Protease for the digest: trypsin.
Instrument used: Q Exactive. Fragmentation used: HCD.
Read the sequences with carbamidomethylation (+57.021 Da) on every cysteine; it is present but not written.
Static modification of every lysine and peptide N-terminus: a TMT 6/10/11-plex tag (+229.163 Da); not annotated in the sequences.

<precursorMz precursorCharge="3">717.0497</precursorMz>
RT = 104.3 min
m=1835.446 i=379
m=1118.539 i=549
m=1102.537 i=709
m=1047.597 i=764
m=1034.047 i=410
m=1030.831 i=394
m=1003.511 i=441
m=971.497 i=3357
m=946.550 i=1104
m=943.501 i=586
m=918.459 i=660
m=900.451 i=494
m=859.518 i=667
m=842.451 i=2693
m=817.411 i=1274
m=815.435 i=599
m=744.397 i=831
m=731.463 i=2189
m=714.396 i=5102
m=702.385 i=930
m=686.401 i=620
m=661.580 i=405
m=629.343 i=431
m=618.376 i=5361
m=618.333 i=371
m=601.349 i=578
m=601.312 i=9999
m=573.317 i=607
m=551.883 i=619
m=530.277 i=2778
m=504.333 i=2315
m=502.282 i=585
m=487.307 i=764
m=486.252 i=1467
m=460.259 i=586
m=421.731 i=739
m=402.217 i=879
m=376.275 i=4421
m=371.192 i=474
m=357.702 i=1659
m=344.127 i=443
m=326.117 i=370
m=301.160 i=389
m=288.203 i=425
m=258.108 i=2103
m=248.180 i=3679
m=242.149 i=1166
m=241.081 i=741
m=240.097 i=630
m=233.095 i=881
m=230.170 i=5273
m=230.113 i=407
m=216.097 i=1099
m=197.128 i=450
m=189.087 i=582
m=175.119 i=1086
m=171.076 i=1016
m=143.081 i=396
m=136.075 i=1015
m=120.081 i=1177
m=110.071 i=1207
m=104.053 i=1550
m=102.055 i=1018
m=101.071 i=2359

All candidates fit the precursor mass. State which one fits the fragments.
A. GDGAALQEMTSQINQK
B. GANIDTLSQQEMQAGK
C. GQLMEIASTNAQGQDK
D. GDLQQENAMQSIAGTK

Option A: GDGAALQEMTSQINQK. A count of matched b and y ions gives 14 for A, 2 for B, 1 for C and 3 for D.

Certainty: secure
Peak annotations:
376.28,y1
504.33,y2
618.38,y3
731.46,y4
859.52,y5
946.55,y6
1047.60,y7
402.22,b2
530.28,b4
601.31,b5
714.40,b6
842.45,b7
971.50,b8
1102.54,b9
487.31,y2-17
601.35,y3-17
502.28,a4
573.32,a5
686.40,a6
943.50,a8
143.08,AA internal
171.08,TS-18 internal
189.09,TS internal
216.10,SQ internal
230.11,QE-28 internal
233.10,MT internal
240.10,QE-18 internal
242.15,LQ internal
258.11,QE internal
371.19,LQE internal
101.07,Imm-Q
102.06,Imm-E
104.05,Imm-M
230.17,whole tag